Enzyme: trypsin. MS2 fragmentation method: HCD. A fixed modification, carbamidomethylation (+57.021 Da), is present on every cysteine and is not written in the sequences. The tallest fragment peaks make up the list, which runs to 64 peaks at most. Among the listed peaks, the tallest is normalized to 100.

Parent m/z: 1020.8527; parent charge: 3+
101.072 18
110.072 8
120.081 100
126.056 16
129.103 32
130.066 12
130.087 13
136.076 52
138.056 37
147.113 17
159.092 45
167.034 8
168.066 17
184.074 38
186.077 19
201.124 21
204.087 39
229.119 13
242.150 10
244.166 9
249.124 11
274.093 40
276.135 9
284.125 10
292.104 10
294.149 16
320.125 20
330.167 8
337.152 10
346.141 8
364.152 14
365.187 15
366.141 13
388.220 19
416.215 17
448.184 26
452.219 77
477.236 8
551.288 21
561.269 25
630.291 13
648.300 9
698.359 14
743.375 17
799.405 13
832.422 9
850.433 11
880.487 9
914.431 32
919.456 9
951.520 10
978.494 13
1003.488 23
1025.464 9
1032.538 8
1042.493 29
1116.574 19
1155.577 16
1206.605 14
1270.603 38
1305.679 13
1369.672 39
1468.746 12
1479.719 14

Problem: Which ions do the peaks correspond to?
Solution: 120.081 [immonium F], 452.219 [y4], 1369.672 [y12], 1270.603 [y11], 914.431 [y8], 129.103 [y1-H2O], 1042.493 [y9], 448.184 [b4], 561.269 [b5], 1003.488 [b10], 551.288 [y5], 201.124 [LS internal], 320.125 [b3], 1116.574 [b11], 388.220 [y4-CH4SO], 101.072 [immonium Q], 743.375 [b7-H2O], 147.113 [y1], 294.149 [y2], 1155.577 [y10], 365.187 [y3], 364.152 [FTD internal], 698.359 [y6], 1206.605 [y11-CH4SO], 1479.719 [b14], 630.291 [b6-H2O], 799.405 [y7], 978.494 [y9-CH4SO], 1305.679 [y12-CH4SO], 229.119 [DL internal], 130.087 [y1-NH3], 1468.746 [y13], 850.433 [y8-CH4SO], 249.124 [FT internal], 242.150 [QL internal], 276.135 [FQ internal], 1025.464 [y9-NH3], 648.300 [b6], 477.236 [LFTD internal], 330.167 [TDL internal], 346.141 [FTD-H2O internal]

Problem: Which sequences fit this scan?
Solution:
  DGFQLSLGNALFTDLVVDLQDTFVSAM(+15.99)K | secure